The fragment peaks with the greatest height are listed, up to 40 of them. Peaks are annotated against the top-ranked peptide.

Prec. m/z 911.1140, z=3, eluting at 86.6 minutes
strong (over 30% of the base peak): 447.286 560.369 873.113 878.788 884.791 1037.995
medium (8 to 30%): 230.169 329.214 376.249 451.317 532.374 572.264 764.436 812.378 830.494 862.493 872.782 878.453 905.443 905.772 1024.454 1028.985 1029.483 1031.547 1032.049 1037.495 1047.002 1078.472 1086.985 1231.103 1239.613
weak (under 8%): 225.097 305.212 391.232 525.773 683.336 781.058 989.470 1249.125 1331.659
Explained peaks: 572.26 is y6, 376.25 is b1 +[TMTpro]-A, 447.29 is b2 +A, 560.37 is b3 +I, 525.77 is y10-H3PO4^2, 1037.50 is y19-H3PO4^2, 1031.55 is b16-H3PO4^2, 532.37 is a3, 878.45 is precursor-H3PO4^3, 905.44 is precursor-NH3^3, 391.23 is PPPV internal, 683.34 is PPPVYE internal, 305.21 is tag ion, 905.77 is precursor-NH3^3+i, 1032.05 is b16-H3PO4^2+i, 1038.00 is y19-H3PO4^2+i
Proposed peptide: [TMTpro]-AAIPPPVYEEPDRPRS[Phospho]PTGPSN
Chance of being right: 45%
Not ruled out: [TMTpro]-AAIPPPVYEEPDRPRSPTGPS[Phospho]N (10%)

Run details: The peptides result from digestion with trypsin. Which fragmentation method? HCD.